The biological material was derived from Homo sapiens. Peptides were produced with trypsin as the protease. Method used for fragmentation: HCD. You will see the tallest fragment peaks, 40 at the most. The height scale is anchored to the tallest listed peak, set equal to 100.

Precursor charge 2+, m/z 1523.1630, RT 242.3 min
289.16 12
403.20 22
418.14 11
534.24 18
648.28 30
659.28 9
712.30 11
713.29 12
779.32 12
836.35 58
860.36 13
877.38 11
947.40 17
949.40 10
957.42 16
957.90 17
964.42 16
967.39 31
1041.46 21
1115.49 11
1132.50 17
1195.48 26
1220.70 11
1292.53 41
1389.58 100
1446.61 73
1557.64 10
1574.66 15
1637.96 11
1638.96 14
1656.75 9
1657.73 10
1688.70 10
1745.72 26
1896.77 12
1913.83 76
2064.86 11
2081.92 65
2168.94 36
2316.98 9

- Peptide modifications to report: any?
  No modifications to list.

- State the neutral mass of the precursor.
  3044.311 Da = 2 × (m/z − 1.00728).

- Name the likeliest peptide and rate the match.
  GAINMGDAFSPAPAGNQGPPPMMGMNMNNR - 0.99

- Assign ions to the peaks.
  289.16 [y2], 403.20 [y3], 418.14 [internal NMGD], 534.24 [y4], 648.28 [y5], 659.28 [b7], 712.30 [b8-H2O], 713.29 [b8-NH3], 779.32 [y6], 836.35 [y7], 860.36 [b9-NH3], 877.38 [b9], 947.40 [b10-NH3], 957.42 [y18++], 964.42 [b10], 967.39 [y8], 1041.46 [y20++], 1115.49 [b12-NH3], 1132.50 [b12], 1195.48 [y10], 1292.53 [y11], 1389.58 [y12], 1446.61 [y13], 1557.64 [y14-NH3], 1574.66 [y14], 1656.75 [b18], 1688.70 [y15], 1745.72 [y16], 1896.77 [y18-NH3], 1913.83 [y18], 2064.86 [y20-NH3], 2081.92 [y20], 2168.94 [y21]

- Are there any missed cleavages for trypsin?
  No, none.